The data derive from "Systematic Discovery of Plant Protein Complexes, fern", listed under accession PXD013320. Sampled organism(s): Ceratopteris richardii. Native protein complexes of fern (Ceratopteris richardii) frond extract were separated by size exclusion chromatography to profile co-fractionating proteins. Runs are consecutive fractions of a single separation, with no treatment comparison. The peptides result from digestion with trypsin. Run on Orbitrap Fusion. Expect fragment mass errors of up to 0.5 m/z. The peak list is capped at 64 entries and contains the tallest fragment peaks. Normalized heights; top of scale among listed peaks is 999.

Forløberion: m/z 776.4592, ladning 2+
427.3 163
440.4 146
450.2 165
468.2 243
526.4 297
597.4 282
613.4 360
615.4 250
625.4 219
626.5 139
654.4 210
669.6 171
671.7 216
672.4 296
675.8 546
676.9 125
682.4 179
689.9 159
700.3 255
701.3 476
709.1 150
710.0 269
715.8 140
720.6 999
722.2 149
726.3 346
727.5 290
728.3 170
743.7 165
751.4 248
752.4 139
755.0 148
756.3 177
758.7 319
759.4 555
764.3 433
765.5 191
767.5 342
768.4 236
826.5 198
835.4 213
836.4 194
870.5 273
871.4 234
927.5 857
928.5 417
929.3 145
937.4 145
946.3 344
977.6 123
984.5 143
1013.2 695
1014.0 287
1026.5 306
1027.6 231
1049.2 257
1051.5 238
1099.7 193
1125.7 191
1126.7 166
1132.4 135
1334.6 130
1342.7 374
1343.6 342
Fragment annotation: y11 927.5, y11 13C 928.5, y14²⁺ 613.4, y8 726.3, p-H2O²⁺ 767.5, y12 1026.5, b5 526.4, a6 597.4, y10 870.5, b8-H2O 751.4, b12 1051.5, y12 13C 1027.6, b6 625.4, a7 654.4, b9 826.5, y13 1125.7, b7 682.4, y15²⁺ 669.6, y13 13C 1126.7, b4 427.3, b8-H2O 13C 752.4, b15 1334.6
Interpretation: VDLVVVGSGPAGLAVAK (0.99)
Modifications: none; Chemical formula: C70H122N18O21; Calculated mass: 1550.9032 Da; Share of listed intensity explained: 35%; Bonds covered: 9 of 16; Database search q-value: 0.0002; Source protein: lycopene beta-cyclase (KP509_10G080900, A0A8T2U386); Protein positions: 92-108; Taxon: Ceratopteris richardii; Residues the ladder does not order: V1-D2, S8-G9, P10-G12, L13-V15, A16-K17